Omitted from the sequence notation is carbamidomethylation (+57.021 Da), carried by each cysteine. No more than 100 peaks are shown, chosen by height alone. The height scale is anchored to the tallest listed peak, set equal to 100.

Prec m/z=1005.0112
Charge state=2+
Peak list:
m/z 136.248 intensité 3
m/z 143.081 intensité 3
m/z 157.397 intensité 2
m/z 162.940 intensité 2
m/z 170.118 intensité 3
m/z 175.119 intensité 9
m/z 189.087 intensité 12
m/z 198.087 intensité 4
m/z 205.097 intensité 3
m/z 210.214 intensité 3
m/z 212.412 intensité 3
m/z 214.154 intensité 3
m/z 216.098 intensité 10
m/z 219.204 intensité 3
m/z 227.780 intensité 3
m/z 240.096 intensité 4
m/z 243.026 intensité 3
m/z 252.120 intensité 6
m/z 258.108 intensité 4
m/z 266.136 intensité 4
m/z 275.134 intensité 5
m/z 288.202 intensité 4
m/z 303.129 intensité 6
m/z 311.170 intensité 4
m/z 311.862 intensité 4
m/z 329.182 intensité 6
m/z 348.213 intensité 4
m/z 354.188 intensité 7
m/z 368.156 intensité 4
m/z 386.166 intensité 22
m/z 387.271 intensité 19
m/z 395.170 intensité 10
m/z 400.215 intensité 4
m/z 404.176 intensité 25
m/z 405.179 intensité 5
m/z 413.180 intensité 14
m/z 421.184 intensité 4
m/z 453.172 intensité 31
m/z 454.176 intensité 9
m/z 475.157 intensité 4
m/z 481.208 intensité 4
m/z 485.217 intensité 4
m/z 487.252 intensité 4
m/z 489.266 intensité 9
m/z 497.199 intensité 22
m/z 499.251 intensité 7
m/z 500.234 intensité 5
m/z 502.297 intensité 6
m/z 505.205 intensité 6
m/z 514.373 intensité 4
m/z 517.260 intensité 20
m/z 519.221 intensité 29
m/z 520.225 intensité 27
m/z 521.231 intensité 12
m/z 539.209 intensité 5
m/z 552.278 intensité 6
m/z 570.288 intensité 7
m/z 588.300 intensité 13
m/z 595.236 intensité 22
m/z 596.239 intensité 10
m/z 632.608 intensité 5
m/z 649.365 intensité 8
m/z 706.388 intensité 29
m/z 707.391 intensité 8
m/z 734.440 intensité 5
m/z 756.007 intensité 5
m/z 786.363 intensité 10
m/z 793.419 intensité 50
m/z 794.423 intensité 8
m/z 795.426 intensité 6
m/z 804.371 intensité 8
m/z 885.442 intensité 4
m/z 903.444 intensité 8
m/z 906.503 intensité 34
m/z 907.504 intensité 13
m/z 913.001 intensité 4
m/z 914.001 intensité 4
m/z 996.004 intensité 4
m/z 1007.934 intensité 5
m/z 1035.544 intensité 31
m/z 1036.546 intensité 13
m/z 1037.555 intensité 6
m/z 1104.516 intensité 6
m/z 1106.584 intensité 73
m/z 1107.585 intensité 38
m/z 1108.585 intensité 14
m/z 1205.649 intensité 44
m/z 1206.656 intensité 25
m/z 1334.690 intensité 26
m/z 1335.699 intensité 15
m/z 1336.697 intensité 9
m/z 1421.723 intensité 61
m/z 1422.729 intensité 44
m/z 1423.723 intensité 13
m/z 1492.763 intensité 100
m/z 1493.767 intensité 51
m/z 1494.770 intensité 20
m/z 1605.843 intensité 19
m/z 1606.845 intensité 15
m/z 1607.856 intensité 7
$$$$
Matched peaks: y1+ (175.12), b2+ (189.09), int SQ-H2O (198.09), int GF (205.10), int SQ (216.10), b3-H2O+ (258.11), y2+ (288.20), int SSQ (303.13), int SQI-H2O (311.17), int SQI (329.18), b4-H2O+ (386.17), y3+ (387.27), int SQIA (400.22), b4+ (404.18), b4+ M+1 (405.18), a5+ (489.27), b5-H2O+ (499.25), b5-NH3+ (500.23), y4+ (502.30), b5+ (517.26), b6-H2O+ (570.29), b6+ (588.30), y5+ (649.37), y6+ (706.39), y6+ M+1 (707.39), b8-H2O+ (786.36), y7+ (793.42), y7+ M+1 (794.42), y7+ M+2 (795.43), b8+ (804.37), b9+ (903.44), y8+ (906.50), y8+ M+1 (907.50), parent-H2O++ (996.00), y9+ (1035.54), y9+ M+1 (1036.55), y9+ M+2 (1037.56), y10+ (1106.58), y10+ M+1 (1107.59), y10+ M+2 (1108.59), y11+ (1205.65), y11+ M+1 (1206.66), y12+ (1334.69), y12+ M+1 (1335.70), y12+ M+2 (1336.70), y13+ (1421.72), y13+ M+1 (1422.73), y13+ M+2 (1423.72), y14+ (1492.76), y14+ M+1 (1493.77), y14+ M+2 (1494.77), y15+ (1605.84), y15+ M+1 (1606.85), y15+ M+2 (1607.86)
Peptide candidates: {"TSSQIASEVAELSGFDVIR": "confident, 99%"}
Modifications: none | Calculated mass: 2008.0113 Da | Matched intensity: 75% | Bond coverage: 16 of 18 | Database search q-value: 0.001 | Source protein: Uncharacterized protein (MP65, G8BJX3) | Observed mass: 2008.008 Da | Order not fixed by the main ion series: T1-S2, S3-Q4

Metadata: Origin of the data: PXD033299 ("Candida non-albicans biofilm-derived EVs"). The specimen is from Lodderomyces parapsilosis CDC317. Sample conditions: strain: CDC 317 (ATCC MYA-4646); material: biofilm-derived extracellular vesicles; medium: RPMI 1640; time: 48 h biofilm; setting: biofilm in roller bottles, 37 °C. Proteins were cut into peptides with trypsin. Mass spectrometer: Q Exactive.